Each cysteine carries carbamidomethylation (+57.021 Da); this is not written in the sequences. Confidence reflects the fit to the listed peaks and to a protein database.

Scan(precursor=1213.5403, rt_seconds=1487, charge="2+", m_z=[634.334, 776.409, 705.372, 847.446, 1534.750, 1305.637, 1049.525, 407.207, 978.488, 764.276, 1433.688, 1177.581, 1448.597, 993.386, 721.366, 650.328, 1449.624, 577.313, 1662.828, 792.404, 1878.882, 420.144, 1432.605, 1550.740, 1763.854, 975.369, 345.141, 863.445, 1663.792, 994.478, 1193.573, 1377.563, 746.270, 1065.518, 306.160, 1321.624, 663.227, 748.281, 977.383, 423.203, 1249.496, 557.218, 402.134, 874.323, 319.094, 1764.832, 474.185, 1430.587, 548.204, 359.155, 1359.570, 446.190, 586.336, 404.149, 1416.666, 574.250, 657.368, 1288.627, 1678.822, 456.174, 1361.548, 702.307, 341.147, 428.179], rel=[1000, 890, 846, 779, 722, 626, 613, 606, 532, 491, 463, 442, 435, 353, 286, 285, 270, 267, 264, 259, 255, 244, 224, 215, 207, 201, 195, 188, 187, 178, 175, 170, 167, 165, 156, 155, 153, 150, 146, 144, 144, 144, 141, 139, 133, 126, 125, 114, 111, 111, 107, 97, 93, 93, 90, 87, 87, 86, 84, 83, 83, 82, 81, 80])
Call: [Acetyl]-M[Oxidation]ETQDTQTQQQAMAAAGGITMR, 99%
Mods: acetylation on the N-terminus and oxidation on M1
Elemental formula: C95H160N30O38S3
Calculated mass: 2425.0672 Da
Precursor error: -0.5 ppm
Share of listed intensity explained: 73%
Cleavages seen: 18 of 21
Protein: Small ribosomal subunit protein uS2 (rpsB, A0A7Y4IPI6)
Assignments: y2 +MR at 306.160, y3 +T at 407.207, y5 +GI at 577.313, y6 +G at 634.334, y7 +A at 705.372, y8 +A at 776.409, y9 +A at 847.446, y10 +M at 978.488, y11 +A at 1049.525, y12 +Q at 1177.581, y13 +Q at 1305.637, y14 +Q at 1433.688, y15 +T at 1534.750, y17 +TQ at 1763.854, y18 +D at 1878.882, b2 +[Acetyl]-M[Oxidation]E at 319.094, b3 +T at 420.144, b4 +Q at 548.204, b5 +D at 663.227, b6 +T at 764.276, b8 +QT at 993.386, b10 +QQ at 1249.496, b11 +Q at 1377.563, b12 +A at 1448.597, y14-NH3 at 1416.666, b3-H2O at 402.134, b6-H2O at 746.270, b7-H2O at 874.323, b8-H2O at 975.369, b12-H2O at 1430.587, int(ETQ-H2O) at 341.147, int(TQD) at 345.141, int(ETQ) at 359.155, int(TQDT) at 446.190, int(ETQD) at 474.185

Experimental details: This one is from Myxococcus xanthus DK 1622. Conditions of this sample: strain: DK1622 background; material: cells. Cleavage enzyme: trypsin. Tandem mass spectra were obtained on Orbitrap Exploris 480 by means of HCD fragmentation.